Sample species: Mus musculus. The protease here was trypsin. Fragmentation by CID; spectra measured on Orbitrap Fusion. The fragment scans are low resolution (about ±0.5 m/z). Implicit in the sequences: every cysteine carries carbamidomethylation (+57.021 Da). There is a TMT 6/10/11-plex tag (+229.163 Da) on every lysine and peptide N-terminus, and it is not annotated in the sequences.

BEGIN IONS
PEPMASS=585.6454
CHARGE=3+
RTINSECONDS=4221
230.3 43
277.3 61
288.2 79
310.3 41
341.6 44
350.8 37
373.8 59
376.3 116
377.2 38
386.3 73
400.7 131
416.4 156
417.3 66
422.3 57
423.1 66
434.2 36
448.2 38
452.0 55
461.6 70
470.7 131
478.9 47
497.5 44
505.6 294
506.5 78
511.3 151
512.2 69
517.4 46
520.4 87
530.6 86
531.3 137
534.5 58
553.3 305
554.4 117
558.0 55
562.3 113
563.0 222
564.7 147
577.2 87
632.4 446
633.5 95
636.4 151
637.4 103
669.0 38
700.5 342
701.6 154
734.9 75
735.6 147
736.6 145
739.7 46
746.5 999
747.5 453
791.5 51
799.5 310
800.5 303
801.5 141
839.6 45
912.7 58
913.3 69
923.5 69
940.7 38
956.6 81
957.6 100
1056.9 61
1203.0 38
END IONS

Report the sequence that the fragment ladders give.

Neutral mass 1753.914 Da (precursor m/z 585.6454, 3+).

y series, C-terminal residue first, counted from water plus a proton (19.018):
y2 288.2: +269.2 = possibly L/I + R
y3 416.4: +128.2 = Q
y4 553.3: +136.9 = H
y5 700.5: +147.2 = possibly F, or M(+15.99)
y6 799.5: +99.0 = V
y7 912.7: +113.2 = L/I
Last y ion to MH+: 842.2 = an open gap

b series, reading in from the N-terminus, initial value a proton (1.007):
b 386.3: +385.3 = possibly R, or G + V, after taking off the terminal +229.16
b 517.4: +131.1 = M
b 632.4: +115.0 = D
b 746.5: +114.1 = N
b 956.6: +210.1 = possibly L/I + P

Given the precursor mass, the b ion at 746.5 and the y ion at 912.7 break bonds that are 96.7 apart: P

Together the steps give [gap 385.3]MDNPLV[gap 147.2]HQ[gap 269.2], with each open stretch written as its mass. Mass does not tell L from I, so L stands for either.

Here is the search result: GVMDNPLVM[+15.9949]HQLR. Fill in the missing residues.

Gap 385.3 -> [+229.1629]-GV (385.253)
Gap 147.2 -> M[+15.9949] (147.035)
Gap 269.2 -> LR (269.185)
Peptide mass: 1753.917 Da (calculated).

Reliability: confident
Peak annotations: 277.3 -> y4++, 288.2 -> y2, 350.8 -> y5++, 386.3 -> b2, 400.7 -> y6++, 416.4 -> y3, 422.3 -> b6++, 478.9 -> b7++, 505.6 -> y8++, 517.4 -> b3, 553.3 -> y4, 554.4 -> y4 13C, 562.3 -> y9++, 632.4 -> b4, 633.5 -> b4 13C, 700.5 -> y5, 701.6 -> y5 13C, 746.5 -> b5, 747.5 -> b5 13C, 799.5 -> y6, 912.7 -> y7, 956.6 -> b7